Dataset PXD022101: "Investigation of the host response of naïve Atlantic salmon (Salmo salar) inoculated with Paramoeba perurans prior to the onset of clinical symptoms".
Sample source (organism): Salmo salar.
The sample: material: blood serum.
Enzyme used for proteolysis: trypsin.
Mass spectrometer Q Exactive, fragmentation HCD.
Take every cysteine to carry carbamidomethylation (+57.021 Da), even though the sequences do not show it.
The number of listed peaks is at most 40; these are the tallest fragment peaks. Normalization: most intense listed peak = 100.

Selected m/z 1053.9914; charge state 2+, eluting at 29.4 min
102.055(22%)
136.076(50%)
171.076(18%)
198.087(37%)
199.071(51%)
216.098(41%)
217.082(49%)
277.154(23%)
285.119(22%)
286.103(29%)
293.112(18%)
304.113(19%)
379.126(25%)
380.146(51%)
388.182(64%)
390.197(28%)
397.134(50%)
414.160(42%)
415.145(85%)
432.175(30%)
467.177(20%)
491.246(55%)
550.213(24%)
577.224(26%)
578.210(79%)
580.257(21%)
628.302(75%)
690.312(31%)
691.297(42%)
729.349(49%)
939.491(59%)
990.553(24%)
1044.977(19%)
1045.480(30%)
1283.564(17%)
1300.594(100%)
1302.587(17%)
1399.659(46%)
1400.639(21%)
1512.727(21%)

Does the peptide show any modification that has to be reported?
No.

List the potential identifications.
QSSEYLVSCNPLTHTNEK
Reliability: near certain
Runners-up: n/a

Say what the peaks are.
immonium E: 102.06
immonium Y: 136.08
b2-H2O: 198.09
b2-NH3: 199.07
b2: 216.10
int. SE: 217.08
int. YL: 277.15
b3-H2O: 285.12
b3-NH3: 286.10
int. EY: 293.11
int. SSE: 304.11
int. SEY: 380.15
y3: 390.20
b4-H2O: 414.16
b4-NH3: 415.15
b4: 432.18
int. SSEY: 467.18
y4: 491.25
b5-H2O: 577.22
b5-NH3: 578.21
y5: 628.30
b6-H2O: 690.31
b6-NH3: 691.30
y6: 729.35
y8: 939.49
precursor-H2O^2+: 1044.98
precursor-NH3^2+: 1045.48
y11-NH3: 1283.56
y11: 1300.59
y12: 1399.66
y13: 1512.73

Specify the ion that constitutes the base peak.
Ion y11 is the peak at m/z 1300.594: the last 11 residues (SCNPLTHTNEK), charge 1+.

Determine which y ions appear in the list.
y3, y4, y5, y6, y8, y11, y12 and y13.

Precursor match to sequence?
Calc. m/z 1053.9917, error -0.3 ppm.

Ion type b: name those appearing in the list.
b2 and b4.